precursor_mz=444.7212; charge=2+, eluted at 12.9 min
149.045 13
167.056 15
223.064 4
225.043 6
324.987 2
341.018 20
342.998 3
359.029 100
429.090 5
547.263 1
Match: GGAGVGSM[Oxidation]TK[Label:13C(6)15N(2)], toss-up
Observed mass: 887.428 Da
Fragment assignments: 547.263 y5

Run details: The sample material stems from Homo sapiens. Protease used: trypsin. Instrument = Q Exactive Plus; fragmentation = HCD.